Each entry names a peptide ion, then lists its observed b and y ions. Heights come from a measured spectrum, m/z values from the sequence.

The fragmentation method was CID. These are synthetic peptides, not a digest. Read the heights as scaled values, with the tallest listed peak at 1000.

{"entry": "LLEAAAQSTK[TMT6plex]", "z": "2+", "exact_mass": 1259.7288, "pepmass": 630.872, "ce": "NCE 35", "masses": [227.175, 356.218, 376.276, 382.229, 417.748, 427.255, 453.266, 477.323, 498.292, 517.788, 564.355, 569.329, 574.330, 692.414, 697.388, 763.451, 784.420, 834.488, 885.468, 905.525, 1034.568], "heights": [65, 52, 948, 26, 39, 104, 91, 714, 364, 273, 1000, 597, 130, 675, 520, 610, 351, 221, 260, 221, 39], "label": ["b2", "b3", "y1", "y5^2", "y6^2", "b4", "y7^2", "y2", "b5", "y8^2", "y3", "b6", "y9^2", "y4", "b7", "y5", "b8", "y6", "b9", "y7", "y8"]}

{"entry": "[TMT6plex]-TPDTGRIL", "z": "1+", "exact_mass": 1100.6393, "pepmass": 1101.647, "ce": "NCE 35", "masses": [331.218, 401.287, 428.271, 458.309, 543.298, 559.356, 644.345, 674.383, 701.367, 771.436, 857.468, 970.552], "heights": [20, 20, 30, 20, 130, 1000, 30, 10, 40, 70, 160, 70], "label": ["b1", "y3", "b2", "y4", "b3", "y5", "b4", "y6", "b5", "y7", "b6", "b7"]}

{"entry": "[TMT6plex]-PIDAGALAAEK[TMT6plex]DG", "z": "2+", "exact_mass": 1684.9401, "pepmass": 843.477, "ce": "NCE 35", "masses": [440.307, 548.324, 555.334, 626.371, 677.367, 683.393, 748.404, 754.430, 805.961, 819.441, 867.514, 932.525, 938.551, 1003.562, 1009.588, 1060.584, 1131.621, 1138.631, 1246.648, 1359.732], "heights": [90, 160, 850, 100, 90, 160, 340, 330, 1000, 180, 150, 120, 140, 60, 80, 190, 750, 130, 150, 20], "label": ["b2", "y3", "b3", "b4", "y4", "b5", "y5", "b6", "b12^2", "y6", "b7", "y7", "b8", "y8", "b9", "y9", "y10", "b10", "y11", "y12"]}

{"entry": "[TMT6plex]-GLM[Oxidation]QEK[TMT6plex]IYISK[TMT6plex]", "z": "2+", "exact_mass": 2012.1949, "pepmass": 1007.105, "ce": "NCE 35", "masses": [287.192, 376.276, 400.276, 463.308, 547.311, 576.392, 581.339, 605.402, 637.881, 669.924, 675.370, 719.412, 733.953, 739.455, 775.954, 804.412, 807.470, 819.470, 852.539, 864.013, 1161.670, 1209.797, 1274.754, 1338.840, 1437.818, 1466.898, 1550.902, 1613.934, 1637.934], "heights": [20, 390, 160, 1000, 80, 440, 110, 240, 50, 40, 90, 430, 250, 970, 460, 250, 130, 300, 290, 90, 190, 640, 400, 190, 280, 180, 620, 90, 140], "label": ["b1", "y1", "b2", "y2", "b3", "y3", "b6^2", "y6^2", "b7^2", "y7^2", "b4", "b8^2", "y8^2", "y4", "b9^2", "b5", "y9^2", "b10^2", "y5", "y10^2", "b6", "y6", "b7", "y7", "b8", "y8", "b9", "y9", "b10"]}

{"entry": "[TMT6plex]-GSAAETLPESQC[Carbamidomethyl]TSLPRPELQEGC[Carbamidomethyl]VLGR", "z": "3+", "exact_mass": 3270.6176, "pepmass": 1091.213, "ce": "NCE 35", "masses": [345.224, 374.224, 444.293, 445.261, 516.298, 645.341, 661.345, 707.367, 746.388, 755.893, 790.388, 812.435, 855.951, 859.472, 906.475, 918.446, 956.525, 986.491, 1008.007, 1031.530, 1050.520, 1056.533, 1094.036, 1121.055, 1158.557, 1160.573, 1172.600, 1177.597, 1207.084, 1241.626, 1257.626, 1263.626, 1300.658, 1306.147, 1314.149, 1334.658, 1378.671, 1414.673, 1449.708, 1460.689, 1464.207, 1493.224, 1510.779, 1520.750, 1549.260, 1648.769, 1761.853], "heights": [10, 50, 20, 90, 130, 290, 340, 10, 340, 130, 40, 90, 70, 650, 60, 50, 30, 50, 150, 210, 30, 30, 50, 260, 40, 10, 40, 60, 1000, 140, 270, 280, 40, 610, 590, 40, 230, 380, 270, 20, 140, 490, 20, 60, 210, 20, 70], "label": ["y3", "b2", "y4", "b3", "b4", "b5", "y6", "y12^2", "b6", "y13^2", "y7", "y14^2", "y15^2", "b7", "y16^2", "y8", "b8", "y17^2", "b17^2", "y9", "y18^2", "b18^2", "y19^2", "b19^2", "y20^2", "y10", "b10", "b20^2", "y21^2", "b21^2", "y11", "y22^2", "b11", "b22^2", "y23^2", "b23^2", "y24^2", "b24^2", "y26^2", "b12", "b25^2", "y27^2", "y13", "b26^2", "b27^2", "b14", "b15"]}

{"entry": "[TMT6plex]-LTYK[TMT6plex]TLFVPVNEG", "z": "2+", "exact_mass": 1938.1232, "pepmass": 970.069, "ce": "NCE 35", "masses": [319.125, 343.254, 515.246, 589.881, 614.314, 663.415, 666.890, 712.950, 761.383, 798.945, 811.010, 868.032, 874.467, 932.553, 1065.671, 1178.755, 1325.823, 1332.772, 1424.892, 1596.883], "heights": [22, 374, 406, 198, 77, 583, 385, 1000, 66, 11, 154, 187, 11, 374, 22, 110, 242, 11, 758, 22], "label": ["y3", "b1", "y5", "b6^2", "y6", "b7^2", "y10^2", "b8^2", "y7", "y12^2", "b10^2", "b11^2", "y8", "b12^2", "b5", "b6", "b7", "y10", "b8", "y12"]}

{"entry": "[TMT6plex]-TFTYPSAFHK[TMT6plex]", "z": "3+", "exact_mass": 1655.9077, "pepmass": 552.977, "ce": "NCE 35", "masses": [257.171, 331.218, 366.224, 376.276, 409.740, 458.266, 478.286, 513.335, 539.798, 579.334, 590.322, 641.327, 660.403, 663.856, 731.440, 742.397, 818.472, 839.450, 915.525, 926.482, 997.519, 1144.588], "heights": [580, 250, 150, 900, 60, 470, 80, 1000, 60, 200, 40, 310, 380, 50, 100, 820, 140, 10, 60, 150, 350, 240], "label": ["y2^2", "b1", "y4^2", "y1", "y5^2", "y6^2", "b2", "y2", "y7^2", "b3", "y8^2", "b9^2", "y3", "y9^2", "y4", "b4", "y5", "b5", "y6", "b6", "b7", "b8"]}